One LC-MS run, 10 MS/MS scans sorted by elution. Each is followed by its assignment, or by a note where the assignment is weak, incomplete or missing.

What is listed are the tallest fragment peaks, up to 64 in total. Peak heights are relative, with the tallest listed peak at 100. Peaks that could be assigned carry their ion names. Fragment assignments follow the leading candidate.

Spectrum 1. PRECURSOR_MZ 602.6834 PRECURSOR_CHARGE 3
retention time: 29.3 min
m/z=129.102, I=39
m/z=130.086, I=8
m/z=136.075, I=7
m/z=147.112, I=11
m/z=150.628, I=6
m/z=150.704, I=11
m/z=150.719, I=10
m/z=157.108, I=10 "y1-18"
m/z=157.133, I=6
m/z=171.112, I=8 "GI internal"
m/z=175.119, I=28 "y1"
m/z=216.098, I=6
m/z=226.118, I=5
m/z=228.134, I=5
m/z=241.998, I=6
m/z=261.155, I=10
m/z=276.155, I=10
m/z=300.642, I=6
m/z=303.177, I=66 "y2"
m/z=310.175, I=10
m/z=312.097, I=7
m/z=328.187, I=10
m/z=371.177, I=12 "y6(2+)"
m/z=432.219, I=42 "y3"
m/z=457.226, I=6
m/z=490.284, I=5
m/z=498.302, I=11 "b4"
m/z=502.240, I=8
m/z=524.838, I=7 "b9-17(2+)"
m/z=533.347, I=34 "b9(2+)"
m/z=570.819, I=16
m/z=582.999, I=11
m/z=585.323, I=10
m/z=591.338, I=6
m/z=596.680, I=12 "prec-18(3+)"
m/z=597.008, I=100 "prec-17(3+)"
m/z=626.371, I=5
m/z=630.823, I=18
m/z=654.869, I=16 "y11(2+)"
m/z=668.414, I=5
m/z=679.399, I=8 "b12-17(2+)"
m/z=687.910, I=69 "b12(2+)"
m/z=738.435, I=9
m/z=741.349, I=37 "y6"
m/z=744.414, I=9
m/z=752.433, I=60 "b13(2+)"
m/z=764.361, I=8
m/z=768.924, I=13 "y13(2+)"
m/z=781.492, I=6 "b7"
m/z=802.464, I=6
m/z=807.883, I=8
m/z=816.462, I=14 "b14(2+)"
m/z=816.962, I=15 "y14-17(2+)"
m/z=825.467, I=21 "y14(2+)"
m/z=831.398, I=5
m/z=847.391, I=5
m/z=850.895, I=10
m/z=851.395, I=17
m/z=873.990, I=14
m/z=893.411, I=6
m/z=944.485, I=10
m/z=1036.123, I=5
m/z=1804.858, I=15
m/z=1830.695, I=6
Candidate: RIVEGILKRPPDEQR
Confidence: 99%
Chemical formula: C78H136N26O23 | Order not fixed by the main ion series: V3-E4, G5-L7, K8-R9, P10-D12

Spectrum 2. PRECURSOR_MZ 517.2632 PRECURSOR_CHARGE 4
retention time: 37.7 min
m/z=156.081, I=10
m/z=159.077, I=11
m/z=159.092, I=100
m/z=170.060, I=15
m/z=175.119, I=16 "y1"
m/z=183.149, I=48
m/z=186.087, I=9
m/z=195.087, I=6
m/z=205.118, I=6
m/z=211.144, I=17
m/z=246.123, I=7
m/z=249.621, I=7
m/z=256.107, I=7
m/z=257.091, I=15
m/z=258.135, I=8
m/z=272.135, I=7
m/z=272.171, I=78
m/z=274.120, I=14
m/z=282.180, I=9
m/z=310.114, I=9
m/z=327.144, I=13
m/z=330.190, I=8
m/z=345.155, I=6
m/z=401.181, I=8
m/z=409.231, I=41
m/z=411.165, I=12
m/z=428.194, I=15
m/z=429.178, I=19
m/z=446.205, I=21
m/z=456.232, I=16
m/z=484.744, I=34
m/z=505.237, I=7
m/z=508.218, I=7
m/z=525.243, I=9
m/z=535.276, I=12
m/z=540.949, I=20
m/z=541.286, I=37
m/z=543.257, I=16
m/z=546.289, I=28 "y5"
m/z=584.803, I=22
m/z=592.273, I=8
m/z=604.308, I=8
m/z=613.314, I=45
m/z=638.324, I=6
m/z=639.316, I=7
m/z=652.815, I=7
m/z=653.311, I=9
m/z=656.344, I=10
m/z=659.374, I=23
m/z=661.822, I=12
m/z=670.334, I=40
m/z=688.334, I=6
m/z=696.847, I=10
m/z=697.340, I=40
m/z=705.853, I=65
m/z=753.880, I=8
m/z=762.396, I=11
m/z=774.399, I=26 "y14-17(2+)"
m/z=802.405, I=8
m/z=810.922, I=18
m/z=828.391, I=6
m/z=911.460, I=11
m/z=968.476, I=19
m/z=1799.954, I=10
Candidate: ATSEIFHSQSFLATGSNLR
Confidence: 60%

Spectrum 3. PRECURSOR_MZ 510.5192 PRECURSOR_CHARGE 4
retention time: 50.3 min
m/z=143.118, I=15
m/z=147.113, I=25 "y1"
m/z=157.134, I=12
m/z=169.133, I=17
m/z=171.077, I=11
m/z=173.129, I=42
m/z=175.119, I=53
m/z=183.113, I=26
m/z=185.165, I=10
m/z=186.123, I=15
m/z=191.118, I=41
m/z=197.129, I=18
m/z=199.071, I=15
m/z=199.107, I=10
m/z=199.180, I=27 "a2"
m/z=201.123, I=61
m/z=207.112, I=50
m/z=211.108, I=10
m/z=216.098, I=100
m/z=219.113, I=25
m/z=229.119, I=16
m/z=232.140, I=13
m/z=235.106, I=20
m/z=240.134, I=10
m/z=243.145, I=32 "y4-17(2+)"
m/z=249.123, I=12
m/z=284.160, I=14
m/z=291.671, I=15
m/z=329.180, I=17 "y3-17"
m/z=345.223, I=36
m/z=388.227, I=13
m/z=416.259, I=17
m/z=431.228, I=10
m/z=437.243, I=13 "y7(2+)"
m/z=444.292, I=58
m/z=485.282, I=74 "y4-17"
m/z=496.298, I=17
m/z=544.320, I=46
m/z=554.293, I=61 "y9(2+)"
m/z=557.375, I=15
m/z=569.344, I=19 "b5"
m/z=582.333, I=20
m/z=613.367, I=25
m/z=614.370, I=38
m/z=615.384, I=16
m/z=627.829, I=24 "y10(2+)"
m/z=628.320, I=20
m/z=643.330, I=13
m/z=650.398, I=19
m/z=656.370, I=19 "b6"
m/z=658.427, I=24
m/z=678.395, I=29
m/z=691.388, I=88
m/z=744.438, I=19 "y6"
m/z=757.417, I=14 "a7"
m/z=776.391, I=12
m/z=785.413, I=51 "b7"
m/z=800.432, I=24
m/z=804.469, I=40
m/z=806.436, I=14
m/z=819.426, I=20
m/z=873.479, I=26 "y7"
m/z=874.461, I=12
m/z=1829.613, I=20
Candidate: LIRGESEFSFEELRAQK
Confidence: 99%
Chemical formula: C90H143N25O29 | Order not fixed by the main ion series: L1-E5, S9-F10, E12-Q16

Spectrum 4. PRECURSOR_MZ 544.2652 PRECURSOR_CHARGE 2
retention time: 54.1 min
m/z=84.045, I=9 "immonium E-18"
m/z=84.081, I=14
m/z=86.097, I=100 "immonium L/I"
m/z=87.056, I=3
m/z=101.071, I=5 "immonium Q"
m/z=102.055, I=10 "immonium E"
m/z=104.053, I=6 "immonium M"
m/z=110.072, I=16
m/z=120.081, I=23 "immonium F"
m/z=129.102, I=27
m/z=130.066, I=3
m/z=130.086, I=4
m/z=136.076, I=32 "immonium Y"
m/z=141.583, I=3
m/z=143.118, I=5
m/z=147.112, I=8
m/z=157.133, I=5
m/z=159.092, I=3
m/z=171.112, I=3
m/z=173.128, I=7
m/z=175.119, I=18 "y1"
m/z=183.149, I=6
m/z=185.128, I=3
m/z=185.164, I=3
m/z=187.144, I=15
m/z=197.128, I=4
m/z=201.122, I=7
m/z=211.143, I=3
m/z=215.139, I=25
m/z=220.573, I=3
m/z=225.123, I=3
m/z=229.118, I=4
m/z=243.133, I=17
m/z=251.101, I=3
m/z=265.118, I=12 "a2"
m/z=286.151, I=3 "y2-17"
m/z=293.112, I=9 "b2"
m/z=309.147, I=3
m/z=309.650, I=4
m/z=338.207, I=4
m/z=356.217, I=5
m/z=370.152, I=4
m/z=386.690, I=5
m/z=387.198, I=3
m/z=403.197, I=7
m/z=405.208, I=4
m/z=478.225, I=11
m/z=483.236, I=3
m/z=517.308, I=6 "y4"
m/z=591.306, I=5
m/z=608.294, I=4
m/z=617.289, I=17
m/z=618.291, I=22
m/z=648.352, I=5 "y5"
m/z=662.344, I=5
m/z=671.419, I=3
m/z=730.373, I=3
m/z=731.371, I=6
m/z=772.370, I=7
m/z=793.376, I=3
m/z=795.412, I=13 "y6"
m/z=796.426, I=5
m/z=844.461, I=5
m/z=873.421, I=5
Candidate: YEFMTIQR
Confidence: 98%
Chemical formula: C49H74N12O14S | Order not fixed by the main ion series: Y1-E2, T5-Q7
Probable co-eluting peptide: ELLLPDTER (2+, m/z 543.30): 243.133 b2, 356.217 b3, 405.208 y3, 617.289 y5, 730.373 y6

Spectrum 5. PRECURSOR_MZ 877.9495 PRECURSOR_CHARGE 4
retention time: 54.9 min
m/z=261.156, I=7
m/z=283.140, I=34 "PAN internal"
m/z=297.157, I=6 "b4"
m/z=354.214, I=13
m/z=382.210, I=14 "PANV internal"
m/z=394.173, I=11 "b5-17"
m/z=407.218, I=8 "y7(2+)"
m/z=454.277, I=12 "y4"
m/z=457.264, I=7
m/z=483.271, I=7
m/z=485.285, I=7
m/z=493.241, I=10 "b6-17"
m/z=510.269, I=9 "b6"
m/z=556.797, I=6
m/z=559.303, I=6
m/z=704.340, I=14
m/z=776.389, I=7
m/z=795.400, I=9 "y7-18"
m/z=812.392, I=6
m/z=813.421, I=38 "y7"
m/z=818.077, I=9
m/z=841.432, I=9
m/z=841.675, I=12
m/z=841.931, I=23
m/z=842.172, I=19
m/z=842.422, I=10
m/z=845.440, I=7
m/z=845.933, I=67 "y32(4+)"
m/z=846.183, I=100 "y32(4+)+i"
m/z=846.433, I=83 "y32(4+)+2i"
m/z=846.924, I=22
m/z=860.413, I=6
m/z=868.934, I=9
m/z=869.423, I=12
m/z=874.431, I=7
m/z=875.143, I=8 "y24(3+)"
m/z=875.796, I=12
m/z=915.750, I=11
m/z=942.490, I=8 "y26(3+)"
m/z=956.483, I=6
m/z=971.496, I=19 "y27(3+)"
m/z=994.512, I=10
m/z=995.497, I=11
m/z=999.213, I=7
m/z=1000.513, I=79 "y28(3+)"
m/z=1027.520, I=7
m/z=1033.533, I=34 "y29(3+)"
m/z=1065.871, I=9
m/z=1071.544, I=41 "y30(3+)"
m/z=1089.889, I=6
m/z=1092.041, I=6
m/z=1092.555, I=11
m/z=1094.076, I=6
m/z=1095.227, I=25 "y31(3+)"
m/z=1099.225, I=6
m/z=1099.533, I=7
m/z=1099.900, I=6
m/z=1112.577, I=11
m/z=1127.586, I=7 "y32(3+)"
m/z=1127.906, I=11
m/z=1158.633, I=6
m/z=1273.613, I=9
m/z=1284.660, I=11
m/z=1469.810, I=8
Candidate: GAPANVSSSDLTGRQEVSRIPASQTSVPFDHLGK
Confidence: 90%
Chemical formula: C149H242N46O52 | Order not fixed by the main ion series: G1-A2, S9-D10, L11-V27, P28-D30, H31-K34

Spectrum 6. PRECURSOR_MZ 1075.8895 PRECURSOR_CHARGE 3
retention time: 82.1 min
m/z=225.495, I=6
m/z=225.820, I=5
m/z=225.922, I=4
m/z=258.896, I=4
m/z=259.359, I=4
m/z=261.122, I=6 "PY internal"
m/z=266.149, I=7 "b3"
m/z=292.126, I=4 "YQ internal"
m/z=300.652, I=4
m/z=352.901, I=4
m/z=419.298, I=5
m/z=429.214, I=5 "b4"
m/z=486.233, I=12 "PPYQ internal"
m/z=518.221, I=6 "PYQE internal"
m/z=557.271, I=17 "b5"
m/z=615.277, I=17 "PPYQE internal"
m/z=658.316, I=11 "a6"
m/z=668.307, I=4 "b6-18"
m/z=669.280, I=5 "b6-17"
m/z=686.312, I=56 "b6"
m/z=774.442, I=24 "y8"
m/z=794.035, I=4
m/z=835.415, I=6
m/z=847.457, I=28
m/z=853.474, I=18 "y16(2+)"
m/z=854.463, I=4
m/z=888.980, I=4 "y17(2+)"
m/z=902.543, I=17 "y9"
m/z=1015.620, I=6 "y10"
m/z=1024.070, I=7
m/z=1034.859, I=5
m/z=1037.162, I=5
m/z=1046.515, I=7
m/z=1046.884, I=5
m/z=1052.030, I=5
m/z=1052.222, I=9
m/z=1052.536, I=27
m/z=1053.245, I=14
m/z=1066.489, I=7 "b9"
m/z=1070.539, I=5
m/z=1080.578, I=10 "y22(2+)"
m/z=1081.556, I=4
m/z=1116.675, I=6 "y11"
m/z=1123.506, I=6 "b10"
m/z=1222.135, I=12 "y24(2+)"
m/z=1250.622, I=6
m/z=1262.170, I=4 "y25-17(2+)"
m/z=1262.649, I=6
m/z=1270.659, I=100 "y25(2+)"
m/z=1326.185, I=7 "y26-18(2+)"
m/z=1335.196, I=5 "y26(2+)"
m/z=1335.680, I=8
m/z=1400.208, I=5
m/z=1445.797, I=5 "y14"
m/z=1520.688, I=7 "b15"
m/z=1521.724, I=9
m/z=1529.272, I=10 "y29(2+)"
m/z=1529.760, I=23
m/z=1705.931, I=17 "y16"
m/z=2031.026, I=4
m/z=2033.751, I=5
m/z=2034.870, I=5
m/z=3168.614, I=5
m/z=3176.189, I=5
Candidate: APPYQEPPWGGPATAPYSLETLKGGTILGTR
Confidence: 90%
Chemical formula: C148H225N37O44 | Order not fixed by the main ion series: A1-P2, P8-W9, G11-T14, P16-Y17, S18-E20, G24-R31

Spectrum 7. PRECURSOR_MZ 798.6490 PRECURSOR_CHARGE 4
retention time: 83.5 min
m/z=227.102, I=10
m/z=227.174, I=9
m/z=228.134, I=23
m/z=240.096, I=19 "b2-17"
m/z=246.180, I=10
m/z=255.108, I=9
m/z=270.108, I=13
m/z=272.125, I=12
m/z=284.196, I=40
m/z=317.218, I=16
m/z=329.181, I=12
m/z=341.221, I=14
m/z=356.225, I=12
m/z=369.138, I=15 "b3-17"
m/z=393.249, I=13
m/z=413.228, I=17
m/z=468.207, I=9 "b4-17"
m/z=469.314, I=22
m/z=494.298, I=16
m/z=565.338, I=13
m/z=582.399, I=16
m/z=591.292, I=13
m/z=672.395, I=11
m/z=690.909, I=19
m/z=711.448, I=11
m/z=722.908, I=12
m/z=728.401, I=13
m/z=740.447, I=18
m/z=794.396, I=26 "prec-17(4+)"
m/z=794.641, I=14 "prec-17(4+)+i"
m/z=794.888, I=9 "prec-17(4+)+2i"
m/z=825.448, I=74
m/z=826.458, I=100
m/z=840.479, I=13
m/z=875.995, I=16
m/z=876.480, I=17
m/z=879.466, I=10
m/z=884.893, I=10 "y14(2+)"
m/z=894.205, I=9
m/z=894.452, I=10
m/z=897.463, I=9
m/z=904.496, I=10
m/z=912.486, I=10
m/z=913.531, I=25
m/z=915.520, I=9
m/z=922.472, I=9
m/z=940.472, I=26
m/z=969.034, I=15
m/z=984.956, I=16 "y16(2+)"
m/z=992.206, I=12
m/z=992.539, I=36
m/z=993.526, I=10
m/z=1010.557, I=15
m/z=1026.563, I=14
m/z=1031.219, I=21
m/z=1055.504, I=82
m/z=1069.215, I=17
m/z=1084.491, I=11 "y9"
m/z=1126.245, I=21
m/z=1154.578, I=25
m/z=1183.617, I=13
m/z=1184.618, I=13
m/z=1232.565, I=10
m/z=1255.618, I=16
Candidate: QQEVQLKQQLSLYMDKFEEFQTTMAK
Confidence: 60%
Probable co-eluting peptide: KNIILEEGKEILVGDVGQTVDDPYATFVK (4+, m/z 798.43): 246.180 y2, 393.249 y3, 469.314 b4, 494.298 y4, 565.338 y5, 582.399 b5, 728.401 y6, 825.448 y7, 840.479 b7, 940.472 y8, 1055.504 y9, 1154.578 y10, 1255.618 y11

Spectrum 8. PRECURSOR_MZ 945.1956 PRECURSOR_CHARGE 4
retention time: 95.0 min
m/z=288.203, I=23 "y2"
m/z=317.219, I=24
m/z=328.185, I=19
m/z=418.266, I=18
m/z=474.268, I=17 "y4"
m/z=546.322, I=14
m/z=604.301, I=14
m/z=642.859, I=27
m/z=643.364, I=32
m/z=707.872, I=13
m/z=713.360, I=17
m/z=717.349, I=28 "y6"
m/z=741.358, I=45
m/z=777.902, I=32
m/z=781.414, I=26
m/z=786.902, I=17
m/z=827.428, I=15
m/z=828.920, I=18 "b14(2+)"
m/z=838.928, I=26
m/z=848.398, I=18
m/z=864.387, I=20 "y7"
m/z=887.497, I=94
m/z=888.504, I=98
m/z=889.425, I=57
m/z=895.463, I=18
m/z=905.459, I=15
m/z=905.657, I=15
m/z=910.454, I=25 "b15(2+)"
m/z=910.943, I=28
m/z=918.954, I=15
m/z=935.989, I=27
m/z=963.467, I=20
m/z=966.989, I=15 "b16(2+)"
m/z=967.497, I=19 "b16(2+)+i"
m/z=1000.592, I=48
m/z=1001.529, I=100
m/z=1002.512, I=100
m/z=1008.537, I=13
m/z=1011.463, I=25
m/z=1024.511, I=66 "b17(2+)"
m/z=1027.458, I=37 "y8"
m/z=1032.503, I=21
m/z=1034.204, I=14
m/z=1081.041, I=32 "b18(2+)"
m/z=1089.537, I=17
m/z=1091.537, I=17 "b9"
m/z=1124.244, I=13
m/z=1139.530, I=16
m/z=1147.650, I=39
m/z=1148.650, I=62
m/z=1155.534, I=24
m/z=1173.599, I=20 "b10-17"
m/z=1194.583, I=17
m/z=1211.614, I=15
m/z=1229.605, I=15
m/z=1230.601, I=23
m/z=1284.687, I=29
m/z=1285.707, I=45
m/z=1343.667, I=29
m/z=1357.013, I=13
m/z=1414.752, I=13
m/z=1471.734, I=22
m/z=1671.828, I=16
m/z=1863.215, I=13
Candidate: FAEKEELMLVHSLEYIDLMETTQYM(+15.99)NEGELR
Confidence: 50%
Other possibilities: FAEKEELMLVHSLEYIDLM(+15.99)ETTQYMNEGELR (confidence 35%)
Probable co-eluting peptide: VLDFEHFLPMLQTVAK (2+, m/z 944.50): 317.219 y3, 328.185 b3, 418.266 y4, 546.322 y5, 604.301 b5, 741.358 b6, 887.497 y8, 1000.592 y9, 1147.650 y10, 1229.605 b10

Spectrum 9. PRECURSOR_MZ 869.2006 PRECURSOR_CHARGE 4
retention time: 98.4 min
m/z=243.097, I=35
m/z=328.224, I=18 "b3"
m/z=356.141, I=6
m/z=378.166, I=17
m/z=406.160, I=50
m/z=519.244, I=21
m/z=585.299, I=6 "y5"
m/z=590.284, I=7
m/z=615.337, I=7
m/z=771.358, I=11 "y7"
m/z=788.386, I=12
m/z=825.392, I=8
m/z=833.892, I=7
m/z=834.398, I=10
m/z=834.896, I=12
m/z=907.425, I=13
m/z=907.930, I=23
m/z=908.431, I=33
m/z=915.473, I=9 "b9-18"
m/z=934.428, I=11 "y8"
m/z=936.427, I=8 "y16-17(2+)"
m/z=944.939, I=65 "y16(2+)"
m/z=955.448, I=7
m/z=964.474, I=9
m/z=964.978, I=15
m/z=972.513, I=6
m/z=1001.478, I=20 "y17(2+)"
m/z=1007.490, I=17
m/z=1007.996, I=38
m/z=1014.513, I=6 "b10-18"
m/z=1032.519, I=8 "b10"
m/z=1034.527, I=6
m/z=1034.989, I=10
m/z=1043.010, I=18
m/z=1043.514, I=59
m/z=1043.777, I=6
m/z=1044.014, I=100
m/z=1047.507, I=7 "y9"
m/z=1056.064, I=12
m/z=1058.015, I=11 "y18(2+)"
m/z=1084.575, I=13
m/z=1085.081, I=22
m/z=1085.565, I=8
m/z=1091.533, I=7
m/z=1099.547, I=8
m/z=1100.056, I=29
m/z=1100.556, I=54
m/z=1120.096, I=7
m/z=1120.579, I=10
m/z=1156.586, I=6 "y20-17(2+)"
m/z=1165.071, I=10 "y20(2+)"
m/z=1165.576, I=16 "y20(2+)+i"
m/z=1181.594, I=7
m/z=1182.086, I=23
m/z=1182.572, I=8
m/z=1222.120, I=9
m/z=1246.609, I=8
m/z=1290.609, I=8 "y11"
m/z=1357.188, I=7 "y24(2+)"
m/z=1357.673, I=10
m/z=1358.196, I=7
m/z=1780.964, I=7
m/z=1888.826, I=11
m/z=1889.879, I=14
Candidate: TLLSFAQGDVITLLIPEEKDGWLYGEHDVSK
Confidence: 90%
Chemical formula: C159H245N37O50 | Order not fixed by the main ion series: T1-L3, S4-Q7, G8-V10, T12-L13, P16-D20, G21-W22, G25-E26, H27-K31

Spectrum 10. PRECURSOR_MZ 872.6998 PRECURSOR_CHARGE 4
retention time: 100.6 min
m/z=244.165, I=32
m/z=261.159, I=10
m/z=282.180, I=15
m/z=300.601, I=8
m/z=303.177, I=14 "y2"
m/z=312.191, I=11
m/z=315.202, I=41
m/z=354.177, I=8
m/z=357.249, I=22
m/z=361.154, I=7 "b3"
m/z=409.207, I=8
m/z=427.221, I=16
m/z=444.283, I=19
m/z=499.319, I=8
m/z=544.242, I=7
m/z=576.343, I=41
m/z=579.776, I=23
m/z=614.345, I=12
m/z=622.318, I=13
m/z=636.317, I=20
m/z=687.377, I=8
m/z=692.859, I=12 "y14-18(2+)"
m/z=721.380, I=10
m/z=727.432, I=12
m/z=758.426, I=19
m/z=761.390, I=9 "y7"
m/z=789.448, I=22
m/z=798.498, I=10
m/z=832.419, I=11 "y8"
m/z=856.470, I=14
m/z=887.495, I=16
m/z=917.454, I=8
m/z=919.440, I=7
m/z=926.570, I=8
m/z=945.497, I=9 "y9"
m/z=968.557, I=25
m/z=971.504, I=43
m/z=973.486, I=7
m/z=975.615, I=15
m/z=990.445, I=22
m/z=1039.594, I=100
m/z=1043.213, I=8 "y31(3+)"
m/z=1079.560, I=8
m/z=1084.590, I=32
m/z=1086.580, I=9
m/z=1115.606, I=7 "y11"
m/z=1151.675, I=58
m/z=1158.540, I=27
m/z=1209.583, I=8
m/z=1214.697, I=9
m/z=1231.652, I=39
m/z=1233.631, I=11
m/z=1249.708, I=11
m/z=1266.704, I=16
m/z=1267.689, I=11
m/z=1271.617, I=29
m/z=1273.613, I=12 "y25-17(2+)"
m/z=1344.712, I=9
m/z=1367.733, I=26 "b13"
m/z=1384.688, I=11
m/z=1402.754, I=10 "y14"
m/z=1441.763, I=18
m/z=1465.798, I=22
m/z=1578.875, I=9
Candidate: TMQPLAVLAFHSAAVQCVAFTADGLLAAGSKDQR
Confidence: 60%

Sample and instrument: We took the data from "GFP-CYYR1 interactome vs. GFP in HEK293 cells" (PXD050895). Source organism: Homo sapiens. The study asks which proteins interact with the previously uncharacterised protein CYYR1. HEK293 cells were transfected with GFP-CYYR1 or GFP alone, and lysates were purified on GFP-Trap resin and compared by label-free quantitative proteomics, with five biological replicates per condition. The sample: strain: HEK293; material: cell lysate; extract: GFP-Trap affinity pull-down. The sample was digested using trypsin. Fragmentation by HCD; spectra measured on Q Exactive HF-X.